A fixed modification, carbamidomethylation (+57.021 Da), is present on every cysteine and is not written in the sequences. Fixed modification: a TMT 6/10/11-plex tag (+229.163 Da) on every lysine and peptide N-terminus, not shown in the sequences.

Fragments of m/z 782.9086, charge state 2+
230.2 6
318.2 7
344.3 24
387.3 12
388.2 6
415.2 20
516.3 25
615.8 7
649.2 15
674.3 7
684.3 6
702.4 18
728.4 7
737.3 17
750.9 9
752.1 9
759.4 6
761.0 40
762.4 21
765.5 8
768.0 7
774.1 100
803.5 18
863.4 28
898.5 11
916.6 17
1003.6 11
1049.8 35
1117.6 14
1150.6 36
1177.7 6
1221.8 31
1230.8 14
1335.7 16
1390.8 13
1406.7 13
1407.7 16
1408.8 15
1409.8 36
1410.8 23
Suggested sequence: NATWTLSNLCR
Match confidence: very strong
Modified residues: only the fixed ones
Chemical formula: C64[13C]4H110N19[15N]O20S
Theoretical neutral mass: 1563.8031 Da
Mass error: -0.3 ppm
Backbone bonds with an ion: 10 of 10
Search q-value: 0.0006
Observed mass: 1563.803 Da
Identified fragments:
y2-NH3	318.2
b1	344.3
a2	387.3
b2	415.2
b3	516.3
y5	649.2
a4	674.3
b4-H2O	684.3
b4	702.4
y6	762.4
precursor-H2O 2+	774.1
b5	803.5
y7	863.4
b6-H2O	898.5
b6	916.6
b7	1003.6
y8	1049.8
b8	1117.6
y9	1150.6
y10	1221.8
b9	1230.8
b10	1390.8

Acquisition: The sample was taken from Paratrimastix pyriformis. Experimental condition: material: cells; tmt channels: differential centrifugation subcellular fractions (LOPIT). Digested with trypsin. Fragmentation by CID; spectra measured on Orbitrap Fusion. Low-resolution MS/MS; allow 0.5 m/z on fragment masses.